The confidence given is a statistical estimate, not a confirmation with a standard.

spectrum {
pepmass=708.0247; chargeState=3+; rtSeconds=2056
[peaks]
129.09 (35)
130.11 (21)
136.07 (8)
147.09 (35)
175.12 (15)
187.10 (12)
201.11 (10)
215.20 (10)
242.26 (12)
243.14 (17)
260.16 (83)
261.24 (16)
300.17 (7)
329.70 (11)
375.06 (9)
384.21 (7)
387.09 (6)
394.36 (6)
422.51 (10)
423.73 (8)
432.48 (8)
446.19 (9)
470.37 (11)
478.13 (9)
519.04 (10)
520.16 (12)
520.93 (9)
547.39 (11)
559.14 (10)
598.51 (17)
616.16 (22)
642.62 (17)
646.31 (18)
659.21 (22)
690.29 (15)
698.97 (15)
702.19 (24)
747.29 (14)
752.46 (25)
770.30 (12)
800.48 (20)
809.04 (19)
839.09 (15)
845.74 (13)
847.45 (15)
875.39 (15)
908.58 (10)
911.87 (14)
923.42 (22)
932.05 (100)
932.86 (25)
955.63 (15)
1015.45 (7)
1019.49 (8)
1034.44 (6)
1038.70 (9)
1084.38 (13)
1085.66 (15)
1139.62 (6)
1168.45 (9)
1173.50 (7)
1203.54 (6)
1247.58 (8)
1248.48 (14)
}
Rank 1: ADIERQNQEYKQLMDIK
Confidence: 99%
Close rivals: n/a
PTMs: none
Explained intensity: 52%
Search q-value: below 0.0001
From protein: Keratin, type I cytoskeletal 19 (Krt19, P19001)
Fragment annotation:
129.09 y1-H2O
136.07 imm Y
147.09 y1
187.10 b2
242.26 y2-H2O
243.14 y2-NH3
260.16 y2
300.17 b3
375.06 y3
478.13 b8^2+
520.16 y8^2+
646.31 y15^3+
702.19 p-H2O^3+
747.29 y6
752.46 b12^2+
809.04 b13^2+
847.45 y13^2+
875.39 y7
911.87 y14^2+
932.05 b15^2+
955.63 b8
1038.70 y8
1084.38 b9
1247.58 b10

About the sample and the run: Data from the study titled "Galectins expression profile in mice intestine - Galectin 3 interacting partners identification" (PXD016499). The sample under study is from Mus musculus. Sample details: strain: C57BL/6; material: jejunum enterocytes. Proteins were digested with trypsin. Fragmentation was carried out by HCD. The fragment scans are low resolution (about ±0.5 m/z).